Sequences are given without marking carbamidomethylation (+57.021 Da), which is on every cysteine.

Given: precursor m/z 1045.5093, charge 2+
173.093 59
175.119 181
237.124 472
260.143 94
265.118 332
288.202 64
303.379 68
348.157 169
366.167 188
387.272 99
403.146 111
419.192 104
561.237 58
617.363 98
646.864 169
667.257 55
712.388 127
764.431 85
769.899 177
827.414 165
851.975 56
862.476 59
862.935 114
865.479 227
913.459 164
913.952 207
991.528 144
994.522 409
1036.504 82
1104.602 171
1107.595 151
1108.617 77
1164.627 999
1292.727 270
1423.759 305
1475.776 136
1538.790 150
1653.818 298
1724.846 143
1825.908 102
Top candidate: TYTAN[Deamidated]DMKGIETFTEVLR 99%
Mods: deamidation on N5; Formula: C91H144N22O32S; Error: +0.1 ppm; Cleavages seen: 14 of 17; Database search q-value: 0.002; Stretches of unproven order: T1-Y2, G9-I10, T14-E15
Fragment matches: int(TA) (173.093), y1 (175.119), a2 (237.124), int(MK) (260.143), b2 (265.118), y2 (288.202), b3-H2O (348.157), b3 (366.167), y3 (387.272), int(TAN[Deamidated]D) (403.146), b4-H2O (419.192), y5 (617.363), y11²⁺ (646.864), b6 (667.257), y12²⁺ (712.388), y6 (764.431), y13²⁺ (769.899), y14²⁺ (827.414), y15²⁺ (862.935), y7 (865.479), y16²⁺ (913.459), y16²⁺ isotope (913.952), y8 (994.522), parent-H2O²⁺ (1036.504), y10 (1164.627), y11 (1292.727), y12 (1423.759), y13 (1538.790), y14 (1653.818), y15 (1724.846), y16 (1825.908)

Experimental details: Enzyme: trypsin. The instrument was Q Exactive HF, and the fragmentation method was HCD.